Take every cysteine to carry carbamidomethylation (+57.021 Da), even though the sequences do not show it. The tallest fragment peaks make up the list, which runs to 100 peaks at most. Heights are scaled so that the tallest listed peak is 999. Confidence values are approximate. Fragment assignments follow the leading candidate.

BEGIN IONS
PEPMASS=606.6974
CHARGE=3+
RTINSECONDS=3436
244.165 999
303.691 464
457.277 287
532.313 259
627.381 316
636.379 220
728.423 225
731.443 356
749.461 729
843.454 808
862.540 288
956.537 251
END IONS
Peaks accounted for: 244.165: y2 | 457.277: y5 | 627.381: y7 | 728.423: y8 | 843.454: y9 | 956.537: y10 | 636.379: b6 | 749.461: b7 | 862.540: b8 | 532.313: b5-NH3 | 731.443: b7-H2O
Match: QPLPLSLIIDTGLGGVPK - 90%
PTMs: none | Error: +2.3 ppm | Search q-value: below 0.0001 | Protein: Uncharacterized protein (RAM_00800, A0A9R0U5J7) | Position in protein: 44-61 | Precursor neutral mass: 1817.070 Da | Stretches of unproven order: Q1-S6, G12-L13, G14-V16, P17-K18

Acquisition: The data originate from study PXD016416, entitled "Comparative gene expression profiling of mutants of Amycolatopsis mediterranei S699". organism=Amycolatopsis mediterranei S699. Experimental condition: material: cells. Proteolytic enzyme: trypsin. The spectra were recorded on Q Exactive.